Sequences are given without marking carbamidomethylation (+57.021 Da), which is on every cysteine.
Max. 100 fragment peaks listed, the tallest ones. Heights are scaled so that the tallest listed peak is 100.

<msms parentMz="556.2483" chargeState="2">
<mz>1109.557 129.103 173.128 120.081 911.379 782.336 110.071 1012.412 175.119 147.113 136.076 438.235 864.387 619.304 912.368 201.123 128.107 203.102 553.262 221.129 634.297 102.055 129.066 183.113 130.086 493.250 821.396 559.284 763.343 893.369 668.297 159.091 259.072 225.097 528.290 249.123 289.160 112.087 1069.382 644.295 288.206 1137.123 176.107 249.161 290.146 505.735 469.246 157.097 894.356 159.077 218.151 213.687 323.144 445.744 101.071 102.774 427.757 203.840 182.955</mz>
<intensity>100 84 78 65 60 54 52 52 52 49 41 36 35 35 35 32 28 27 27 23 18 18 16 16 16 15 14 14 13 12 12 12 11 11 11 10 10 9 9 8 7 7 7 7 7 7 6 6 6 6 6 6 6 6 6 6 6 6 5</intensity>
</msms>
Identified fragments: 147.113 -> y1+ +K | 438.235 -> y4+ +GSF | 553.262 -> y5+ +D | 668.297 -> y6+ +D | 782.336 -> y7+ +N | 911.379 -> y8+ +E | 1012.412 -> y9+ +T | 201.123 -> b2+ +VT | 129.103 -> y1-H2O+ | 130.086 -> y1-NH3+ | 893.369 -> y8-H2O+ | 894.356 -> y8-NH3+ | 183.113 -> b2-H2O+ | 173.128 -> a2+ | 102.055 -> imm. E | 120.081 -> imm. F
Sequences that fit:
1. VTENDDGSFK, probability 0.99
Mods: none
Chemical formula: C46H70N12O20
Error: -0.8 ppm
Intensity explained: 46%

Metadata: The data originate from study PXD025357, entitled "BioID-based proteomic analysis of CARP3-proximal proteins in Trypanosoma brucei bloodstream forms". This sample is of Trypanosoma brucei origin. Experimental condition: material: cells; time: bloodstream form. Protease for the digest: trypsin. Mass spectrometer used: Q Exactive. Fragment peaks have been charge-reduced to 1+ wherever their charge could be determined.